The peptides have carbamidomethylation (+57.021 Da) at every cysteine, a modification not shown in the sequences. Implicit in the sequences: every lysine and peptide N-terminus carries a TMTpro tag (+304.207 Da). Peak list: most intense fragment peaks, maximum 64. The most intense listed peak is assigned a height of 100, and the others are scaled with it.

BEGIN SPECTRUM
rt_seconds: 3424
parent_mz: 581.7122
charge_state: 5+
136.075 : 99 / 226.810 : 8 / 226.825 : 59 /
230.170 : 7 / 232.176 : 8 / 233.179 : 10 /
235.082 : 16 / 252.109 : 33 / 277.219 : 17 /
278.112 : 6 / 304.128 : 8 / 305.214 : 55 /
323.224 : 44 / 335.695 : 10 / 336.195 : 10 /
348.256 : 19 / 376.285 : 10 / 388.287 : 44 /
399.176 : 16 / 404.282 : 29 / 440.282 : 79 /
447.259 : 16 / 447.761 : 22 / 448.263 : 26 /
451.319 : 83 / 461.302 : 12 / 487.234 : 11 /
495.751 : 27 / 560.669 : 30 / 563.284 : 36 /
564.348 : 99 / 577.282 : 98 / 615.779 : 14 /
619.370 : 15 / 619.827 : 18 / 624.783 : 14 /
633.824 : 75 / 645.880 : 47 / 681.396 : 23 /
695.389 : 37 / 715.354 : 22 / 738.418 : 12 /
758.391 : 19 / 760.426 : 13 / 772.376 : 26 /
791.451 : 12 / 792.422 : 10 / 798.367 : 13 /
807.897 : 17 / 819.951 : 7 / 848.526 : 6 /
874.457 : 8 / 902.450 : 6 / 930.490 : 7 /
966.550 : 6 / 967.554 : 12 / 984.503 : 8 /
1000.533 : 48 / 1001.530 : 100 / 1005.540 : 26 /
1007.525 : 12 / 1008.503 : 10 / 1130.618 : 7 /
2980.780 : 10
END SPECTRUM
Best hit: NHFASEYIYNAYKDEK
Probability correct: 0.99
Modifications: only the fixed ones
Formula: C115[13C]21H201N25[15N]6O38
Monoisotopic mass: 2903.5275 Da
Precursor error: -1.0 ppm
Residues the ladder does not order: N1-E6, D14-E15
Peaks accounted for:
m/z 136.075: immonium Y
m/z 278.112: internal YN
m/z 305.214: tag ion
m/z 451.319: y1
m/z 487.234: b6-NH3^2
m/z 495.751: b6^2
m/z 564.348: y4^2
m/z 577.282: b7^2
m/z 633.824: b8^2
m/z 645.880: y5^2
m/z 681.396: y6^2
m/z 695.389: y3
m/z 715.354: b9^2
m/z 738.418: y7^2
m/z 772.376: b10^2
m/z 807.897: b11^2
m/z 819.951: y8^2

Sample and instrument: The protease used was trypsin. Measurements were performed with Orbitrap Fusion Lumos as the instrument.